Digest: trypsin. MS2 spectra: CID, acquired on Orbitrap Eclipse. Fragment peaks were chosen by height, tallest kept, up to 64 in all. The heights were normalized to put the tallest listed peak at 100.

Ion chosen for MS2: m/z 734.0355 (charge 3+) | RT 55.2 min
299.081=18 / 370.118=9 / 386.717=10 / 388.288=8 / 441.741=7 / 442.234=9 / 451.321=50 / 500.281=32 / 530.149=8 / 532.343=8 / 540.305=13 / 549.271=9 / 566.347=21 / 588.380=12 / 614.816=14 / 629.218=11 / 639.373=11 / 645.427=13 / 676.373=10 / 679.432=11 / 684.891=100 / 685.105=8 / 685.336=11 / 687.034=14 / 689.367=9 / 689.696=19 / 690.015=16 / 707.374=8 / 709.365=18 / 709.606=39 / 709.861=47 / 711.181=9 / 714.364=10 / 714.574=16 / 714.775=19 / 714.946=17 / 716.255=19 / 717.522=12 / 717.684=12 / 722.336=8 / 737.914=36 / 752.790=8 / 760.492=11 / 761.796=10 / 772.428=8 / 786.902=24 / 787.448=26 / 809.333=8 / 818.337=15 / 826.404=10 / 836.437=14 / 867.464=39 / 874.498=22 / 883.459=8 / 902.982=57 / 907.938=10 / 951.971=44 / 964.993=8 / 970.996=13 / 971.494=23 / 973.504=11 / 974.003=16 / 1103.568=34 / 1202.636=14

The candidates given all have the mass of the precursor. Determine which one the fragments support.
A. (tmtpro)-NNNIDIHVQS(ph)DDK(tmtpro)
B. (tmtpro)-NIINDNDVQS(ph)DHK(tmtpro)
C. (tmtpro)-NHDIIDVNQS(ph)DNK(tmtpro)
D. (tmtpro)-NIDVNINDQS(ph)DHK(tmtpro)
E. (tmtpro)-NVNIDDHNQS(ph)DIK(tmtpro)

Chosen: B ((tmtpro)-NIINDNDVQS(ph)DHK(tmtpro)).

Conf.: 99%
Fragment annotation: y1 = 451.321, b7 = 1103.568, y6-H3PO4(2+) = 500.281, b5 = 874.498, b8 = 1202.636, y8-H3PO4(2+) = 614.816, b3 = 645.427, y2 = 588.380, y4-H3PO4(2+) = 386.717, b12-H3PO4(2+) = 826.404, y6(2+) = 549.271, b2 = 532.343, y4-H3PO4 = 772.428